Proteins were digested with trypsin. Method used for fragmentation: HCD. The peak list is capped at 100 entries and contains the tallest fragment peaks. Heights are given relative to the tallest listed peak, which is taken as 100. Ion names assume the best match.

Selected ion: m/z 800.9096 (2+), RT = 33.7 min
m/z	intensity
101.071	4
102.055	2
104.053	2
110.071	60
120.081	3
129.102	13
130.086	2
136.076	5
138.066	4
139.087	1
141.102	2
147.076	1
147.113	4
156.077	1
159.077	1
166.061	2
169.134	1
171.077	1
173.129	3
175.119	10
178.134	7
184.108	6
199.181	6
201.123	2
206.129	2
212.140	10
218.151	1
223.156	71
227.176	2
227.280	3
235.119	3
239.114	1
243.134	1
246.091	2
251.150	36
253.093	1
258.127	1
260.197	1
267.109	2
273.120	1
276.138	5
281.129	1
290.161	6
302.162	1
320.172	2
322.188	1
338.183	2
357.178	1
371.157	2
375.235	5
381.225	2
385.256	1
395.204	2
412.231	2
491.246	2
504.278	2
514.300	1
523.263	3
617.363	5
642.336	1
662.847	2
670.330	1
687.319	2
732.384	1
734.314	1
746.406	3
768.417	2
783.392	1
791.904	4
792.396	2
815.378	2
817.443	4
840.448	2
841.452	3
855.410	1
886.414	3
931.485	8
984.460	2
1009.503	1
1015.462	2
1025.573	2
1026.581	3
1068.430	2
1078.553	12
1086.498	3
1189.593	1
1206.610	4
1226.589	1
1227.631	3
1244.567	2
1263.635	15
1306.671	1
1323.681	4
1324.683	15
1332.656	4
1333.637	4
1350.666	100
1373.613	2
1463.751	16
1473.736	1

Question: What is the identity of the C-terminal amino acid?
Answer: R = arginine.

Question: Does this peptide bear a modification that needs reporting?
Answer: No modifications to list.

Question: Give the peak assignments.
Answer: y1 = 175.119, y3 = 375.235, y4 = 504.278, y5 = 617.363, y6 = 746.406, y7 = 817.443, y8 = 931.485, y9 = 1078.553, y10 = 1206.610, y11 = 1263.635, y12 = 1350.666, y13 = 1463.751, y13^2 = 732.384, b2 = 251.150, b3 = 338.183, b4 = 395.204, b5 = 523.263, b6 = 670.330, b8 = 855.410, b9 = 984.460, b11 = 1226.589, y10-NH3 = 1189.593, y12-H2O = 1332.656, y12-NH3 = 1333.637, b3-H2O = 320.172, a2 = 223.156, a6 = 642.336, parent-H2O^2 = 791.904, parent-NH3^2 = 792.396, IS-CO internal = 173.129, IS internal = 201.123, EL internal = 243.134, SGQ internal = 273.120, imm. Q = 101.071, imm. E = 102.055, imm. H = 110.071, imm. F = 120.081

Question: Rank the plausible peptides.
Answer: HISGQFNAELESIR (almost certain)

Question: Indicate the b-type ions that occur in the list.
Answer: b2, b3, b4, b5, b6, b8, b9 and b11.

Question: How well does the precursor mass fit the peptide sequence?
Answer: The calculated m/z comes out at 800.9075, for an error of +2.6 ppm.